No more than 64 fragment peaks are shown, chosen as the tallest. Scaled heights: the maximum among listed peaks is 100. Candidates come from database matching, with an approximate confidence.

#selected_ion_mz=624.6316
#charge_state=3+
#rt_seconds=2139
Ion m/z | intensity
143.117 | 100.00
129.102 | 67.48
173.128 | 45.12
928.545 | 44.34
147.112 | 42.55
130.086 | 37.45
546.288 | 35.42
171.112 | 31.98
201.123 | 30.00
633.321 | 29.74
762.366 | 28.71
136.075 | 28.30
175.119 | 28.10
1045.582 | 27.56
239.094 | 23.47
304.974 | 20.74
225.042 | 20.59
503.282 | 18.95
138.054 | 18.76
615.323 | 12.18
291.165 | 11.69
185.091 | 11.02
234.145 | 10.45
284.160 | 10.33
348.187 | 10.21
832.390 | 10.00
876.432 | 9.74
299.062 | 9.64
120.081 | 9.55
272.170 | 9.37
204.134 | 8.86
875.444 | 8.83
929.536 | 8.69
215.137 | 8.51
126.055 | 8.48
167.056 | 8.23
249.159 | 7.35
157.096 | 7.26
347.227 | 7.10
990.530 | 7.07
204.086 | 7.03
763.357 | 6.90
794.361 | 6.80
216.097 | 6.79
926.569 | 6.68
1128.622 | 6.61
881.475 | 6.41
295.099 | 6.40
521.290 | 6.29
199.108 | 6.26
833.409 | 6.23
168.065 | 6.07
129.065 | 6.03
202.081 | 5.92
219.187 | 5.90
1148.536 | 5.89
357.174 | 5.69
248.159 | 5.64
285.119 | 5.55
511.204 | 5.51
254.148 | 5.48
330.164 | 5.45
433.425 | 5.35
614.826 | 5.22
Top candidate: GLNSSQHC(+57.02)LLESPTGSGK, probability 99%
PTMs: carbamidomethylation on C8
Elemental formula: C76H126N24O29S
Error: -6.1 ppm
Matched intensity: 42%
Bonds covered: 10 of 17
Organism: Mus musculus
Neutral mass: 1870.873 Da
Stretches of unproven order: G1-L2, S4-L9, P13-T14
Matched peaks:
- 129.10: y1-H2O
- 130.09: y1-NH3
- 143.12: a2
- 147.11: y1
- 171.11: b2
- 202.08: int(GSG)
- 204.13: y2
- 291.17: y3
- 330.16: int(LES)
- 348.19: y4
- 546.29: y6
- 633.32: y7
- 762.37: y8
- 794.36: y15²⁺
- 875.44: y9

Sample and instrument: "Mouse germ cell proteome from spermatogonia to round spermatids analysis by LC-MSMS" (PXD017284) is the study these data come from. organism=Mus musculus. Sample details: material: male germ cells; fraction: fraction 2. Proteolytic enzyme: trypsin. Acquisition: HCD on Q Exactive HF.